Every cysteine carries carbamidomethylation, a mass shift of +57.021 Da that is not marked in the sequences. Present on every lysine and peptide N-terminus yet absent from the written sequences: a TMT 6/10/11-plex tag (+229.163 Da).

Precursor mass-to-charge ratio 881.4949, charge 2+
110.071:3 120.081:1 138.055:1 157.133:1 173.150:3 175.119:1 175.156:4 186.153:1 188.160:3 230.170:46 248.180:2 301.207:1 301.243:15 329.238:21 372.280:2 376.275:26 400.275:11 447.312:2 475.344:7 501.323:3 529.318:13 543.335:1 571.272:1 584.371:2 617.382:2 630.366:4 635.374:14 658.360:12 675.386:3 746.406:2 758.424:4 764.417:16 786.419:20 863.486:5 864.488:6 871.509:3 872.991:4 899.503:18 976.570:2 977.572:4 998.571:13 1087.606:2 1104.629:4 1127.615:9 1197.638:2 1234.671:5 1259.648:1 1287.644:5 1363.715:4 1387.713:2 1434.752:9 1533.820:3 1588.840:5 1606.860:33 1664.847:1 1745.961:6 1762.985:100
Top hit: VAEEQLVECVK
Posterior probability: 0.99
PTMs: only the fixed ones; Mass error: +0.2 ppm; Intensity explained: 56%; Protein's organism: Homo sapiens; Observed mass: 1760.975 Da; Stretches of unproven order: none
Explained peaks:
  230.170 intact tag
  301.243 a1
  329.238 b1
  372.280 a2
  376.275 y1
  400.275 b2
  475.344 y2
  501.323 a3
  529.318 b3
  630.366 a4
  635.374 y3
  658.360 b4
  746.406 y4-H2O
  758.424 a5
  764.417 y4
  786.419 b5
  863.486 y5
  871.509 a6
  899.503 b6
  976.570 y6
  998.571 b7
  1087.606 y7-NH3
  1104.629 y7
  1127.615 b8
  1259.648 a9
  1287.644 b9

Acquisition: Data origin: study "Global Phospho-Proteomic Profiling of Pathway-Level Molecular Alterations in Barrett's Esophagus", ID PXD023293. Organism: Homo sapiens. Recorded for this sample: material: esophageal biopsy; multiplexed: Barrett's esophagus, paired adjacent normal and non-Barrett's control biopsies. Proteins were proteolysed with trypsin. Instrument used: Q Exactive HF-X. Fragments with a clear isotope pattern were recalculated as singly charged ions.